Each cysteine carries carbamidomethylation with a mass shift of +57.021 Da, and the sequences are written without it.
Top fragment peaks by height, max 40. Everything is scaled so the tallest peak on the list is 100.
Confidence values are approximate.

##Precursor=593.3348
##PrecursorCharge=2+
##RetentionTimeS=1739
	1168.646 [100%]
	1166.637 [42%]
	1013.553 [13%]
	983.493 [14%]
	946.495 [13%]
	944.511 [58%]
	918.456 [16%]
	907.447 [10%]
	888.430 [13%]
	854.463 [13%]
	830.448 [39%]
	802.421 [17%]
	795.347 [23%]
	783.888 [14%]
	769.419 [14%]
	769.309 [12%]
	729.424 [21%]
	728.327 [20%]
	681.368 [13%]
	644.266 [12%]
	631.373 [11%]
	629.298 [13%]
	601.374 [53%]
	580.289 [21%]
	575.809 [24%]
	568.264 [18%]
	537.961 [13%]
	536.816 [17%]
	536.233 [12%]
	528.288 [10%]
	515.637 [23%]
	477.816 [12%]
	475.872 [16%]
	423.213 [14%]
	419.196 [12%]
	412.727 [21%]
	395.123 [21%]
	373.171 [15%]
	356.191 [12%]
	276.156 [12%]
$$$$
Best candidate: QLNTQLALER - very strong, 99%
Species: Flavobacterium johnsoniae
Measured neutral mass: 1184.655 Da
Residues whose order the peaks leave open: Q1-L2, L6-A7, L8-R10
Peak identities: 944.511 = y8; 601.374 = y5; 729.424 = y6; 568.264 = b5-NH3; 769.419 = b7; 681.368 = b6-NH3; 356.191 = b3

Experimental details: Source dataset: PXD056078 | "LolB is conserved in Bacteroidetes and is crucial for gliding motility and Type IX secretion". The material is from Flavobacterium johnsoniae. The peptides result from digestion with trypsin. The instrument was timsTOF Pro.